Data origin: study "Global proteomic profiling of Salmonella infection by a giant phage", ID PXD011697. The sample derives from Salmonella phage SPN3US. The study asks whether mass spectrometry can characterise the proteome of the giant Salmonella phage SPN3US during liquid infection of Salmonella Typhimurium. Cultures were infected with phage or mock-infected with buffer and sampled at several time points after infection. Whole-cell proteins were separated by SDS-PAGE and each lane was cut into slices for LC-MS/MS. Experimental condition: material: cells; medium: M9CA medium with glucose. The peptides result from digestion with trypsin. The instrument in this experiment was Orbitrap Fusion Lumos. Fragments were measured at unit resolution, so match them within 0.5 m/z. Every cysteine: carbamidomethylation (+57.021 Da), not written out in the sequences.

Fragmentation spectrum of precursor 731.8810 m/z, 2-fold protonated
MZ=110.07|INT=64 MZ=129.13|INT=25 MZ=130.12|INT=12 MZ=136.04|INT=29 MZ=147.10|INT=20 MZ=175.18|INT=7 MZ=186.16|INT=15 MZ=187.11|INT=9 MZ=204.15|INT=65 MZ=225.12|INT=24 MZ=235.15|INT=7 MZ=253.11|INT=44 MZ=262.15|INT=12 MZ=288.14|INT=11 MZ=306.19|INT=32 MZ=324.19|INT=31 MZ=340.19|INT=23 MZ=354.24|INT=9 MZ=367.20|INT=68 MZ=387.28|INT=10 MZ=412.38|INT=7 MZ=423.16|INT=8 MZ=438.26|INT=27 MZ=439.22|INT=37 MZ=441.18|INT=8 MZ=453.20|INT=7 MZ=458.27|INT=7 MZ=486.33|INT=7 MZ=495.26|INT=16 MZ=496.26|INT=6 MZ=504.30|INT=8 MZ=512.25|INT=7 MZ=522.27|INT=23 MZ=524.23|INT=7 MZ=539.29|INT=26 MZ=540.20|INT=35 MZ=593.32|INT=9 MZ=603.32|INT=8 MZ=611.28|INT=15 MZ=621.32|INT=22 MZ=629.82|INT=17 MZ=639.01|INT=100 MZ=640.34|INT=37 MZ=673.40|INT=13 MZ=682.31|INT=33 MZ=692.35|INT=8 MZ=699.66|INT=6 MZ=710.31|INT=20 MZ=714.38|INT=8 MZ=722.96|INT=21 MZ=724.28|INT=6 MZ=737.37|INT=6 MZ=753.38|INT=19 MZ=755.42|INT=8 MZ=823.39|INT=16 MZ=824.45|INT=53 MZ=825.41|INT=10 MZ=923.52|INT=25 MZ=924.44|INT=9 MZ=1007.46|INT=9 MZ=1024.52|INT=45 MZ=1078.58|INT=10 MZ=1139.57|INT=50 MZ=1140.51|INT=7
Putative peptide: VSHDTVALTTAYGK
Reliability: 99%
Mods: none | Precursor mass error: +0.7 ppm | Bond coverage: 13 of 13 | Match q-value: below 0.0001 | From protein: Putative DNA-directed RNA polymerase beta subunit 5 (SPN3US_0241, G5DEY4)
What each peak is: y1 +K at 147.10, y2 +G at 204.15, y3 +Y at 367.20, y4 +A at 438.26, y5 +T at 539.29, y6 +T at 640.34, y7 +L at 753.38, y8 +A at 824.45, y9 +V at 923.52, y10 +T at 1024.52, y11 +D at 1139.57, y12^2 +H at 639.01, y13^2 +S at 682.31, b3 +VSH at 324.19, b4 +D at 439.22, b5 +T at 540.20, b7 +VA at 710.31, b8 +L at 823.39, b8^2 at 412.38, y1-H2O at 129.13, y2-H2O at 186.16, b3-H2O at 306.19, b6-H2O at 621.32, b7-H2O at 692.35, b11-H2O at 1078.58, a5 at 512.25, a6 at 611.28, b5-H2O or y5-NH3 at 522.27, b10-H2O or y10-NH3 at 1007.46, p-H2O^2 at 722.96, Imm-H at 110.07, Imm-Y at 136.04, y8 13C at 825.41, y11 13C at 1140.51